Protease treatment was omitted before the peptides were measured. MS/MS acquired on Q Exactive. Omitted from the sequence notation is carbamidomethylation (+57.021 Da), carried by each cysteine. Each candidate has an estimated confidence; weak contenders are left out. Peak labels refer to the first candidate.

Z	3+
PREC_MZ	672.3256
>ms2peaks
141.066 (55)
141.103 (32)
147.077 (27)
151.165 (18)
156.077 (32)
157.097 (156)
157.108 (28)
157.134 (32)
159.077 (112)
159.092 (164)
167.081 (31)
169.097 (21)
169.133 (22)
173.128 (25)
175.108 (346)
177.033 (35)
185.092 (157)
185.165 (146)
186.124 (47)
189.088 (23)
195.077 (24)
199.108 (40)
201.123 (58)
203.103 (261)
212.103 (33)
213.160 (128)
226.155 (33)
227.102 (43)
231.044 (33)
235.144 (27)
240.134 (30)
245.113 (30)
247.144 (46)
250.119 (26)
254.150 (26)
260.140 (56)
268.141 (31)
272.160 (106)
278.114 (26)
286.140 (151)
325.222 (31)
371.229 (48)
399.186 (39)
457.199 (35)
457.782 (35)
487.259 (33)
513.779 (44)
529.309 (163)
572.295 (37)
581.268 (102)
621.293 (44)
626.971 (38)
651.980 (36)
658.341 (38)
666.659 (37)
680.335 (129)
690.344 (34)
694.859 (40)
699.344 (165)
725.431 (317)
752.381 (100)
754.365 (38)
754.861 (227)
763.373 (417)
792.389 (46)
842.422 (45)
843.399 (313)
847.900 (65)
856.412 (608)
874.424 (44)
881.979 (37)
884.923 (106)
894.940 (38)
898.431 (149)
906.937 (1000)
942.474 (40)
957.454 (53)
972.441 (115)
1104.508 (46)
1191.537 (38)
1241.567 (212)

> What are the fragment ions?
y4 at 581.268, y5 +V at 680.335, y6 +Y at 843.399, y7 +E at 972.441, y10++ +PTA at 621.293, y11++ +R at 699.344, y12++ +Q at 763.373, y13++ +W at 856.412, y14++ +T at 906.937, y15++ +T at 957.454, b2 +TT at 203.103, y11-H2O++ at 690.344, y12-H2O++ at 754.365, y12-NH3++ at 754.861, y13-NH3++ at 847.900, y14-NH3++ at 898.431, b2-H2O at 185.092, b3-H2O at 286.140, a2 at 175.108, internal PT at 199.108, internal NY-CO at 250.119, internal NY at 278.114, internal PTAE at 399.186, internal TWQR at 572.295, immonium W at 159.092

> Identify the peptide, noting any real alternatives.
{"TTTWQRPTAEYVRNYE": 0.98}